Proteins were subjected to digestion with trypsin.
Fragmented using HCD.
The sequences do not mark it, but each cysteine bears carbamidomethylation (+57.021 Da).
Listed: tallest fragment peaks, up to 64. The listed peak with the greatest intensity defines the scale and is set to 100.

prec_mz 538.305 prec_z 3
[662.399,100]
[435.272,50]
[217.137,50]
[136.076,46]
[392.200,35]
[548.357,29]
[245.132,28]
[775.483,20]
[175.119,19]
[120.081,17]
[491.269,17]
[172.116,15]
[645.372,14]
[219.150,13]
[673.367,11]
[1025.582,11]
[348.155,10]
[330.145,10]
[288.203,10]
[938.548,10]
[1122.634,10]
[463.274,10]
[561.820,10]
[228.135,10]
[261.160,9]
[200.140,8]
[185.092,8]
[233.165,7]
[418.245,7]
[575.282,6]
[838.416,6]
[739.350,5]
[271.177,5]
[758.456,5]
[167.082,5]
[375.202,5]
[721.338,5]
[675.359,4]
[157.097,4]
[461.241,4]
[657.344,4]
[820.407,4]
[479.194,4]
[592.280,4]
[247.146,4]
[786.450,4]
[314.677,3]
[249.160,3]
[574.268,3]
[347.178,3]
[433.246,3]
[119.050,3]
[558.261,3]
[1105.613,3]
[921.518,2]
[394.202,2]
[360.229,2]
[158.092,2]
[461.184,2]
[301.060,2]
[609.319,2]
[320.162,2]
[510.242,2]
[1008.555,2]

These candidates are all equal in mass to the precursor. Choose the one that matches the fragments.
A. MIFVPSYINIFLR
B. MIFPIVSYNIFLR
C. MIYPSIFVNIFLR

A; MIFVPSYINIFLR.

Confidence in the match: confident
Matched peaks:
- 120.081: Imm-F
- 136.076: Imm-Y
- 157.097: int(PS-CO)
- 158.092: y1-NH3
- 167.082: int(PS-H2O)
- 175.119: y1
- 185.092: int(PS)
- 200.140: int(IN-CO)
- 217.137: a2
- 219.150: int(FV-CO)
- 228.135: int(IN)
- 233.165: int(IF-CO)
- 245.132: b2
- 247.146: int(FV)
- 261.160: int(IF)
- 271.177: y2-NH3
- 288.203: y2
- 330.145: int(PSY-H2O)
- 348.155: int(PSY)
- 360.229: int(IFV)
- 375.202: int(NIF)
- 392.200: b3
- 418.245: y3-NH3
- 435.272: y3
- 461.241: int(PSYI)
- 463.274: a4
- 491.269: b4
- 548.357: y4
- 561.820: y9^2+
- 575.282: int(PSYIN)
- 645.372: y5-NH3
- 657.344: b6-H2O
- 662.399: y5
- 675.359: b6
- 758.456: y6-NH3
- 775.483: y6
- 820.407: b7-H2O
- 838.416: b7
- 921.518: y7-NH3
- 938.548: y7
- 1008.555: y8-NH3
- 1025.582: y8
- 1105.613: y9-NH3
- 1122.634: y9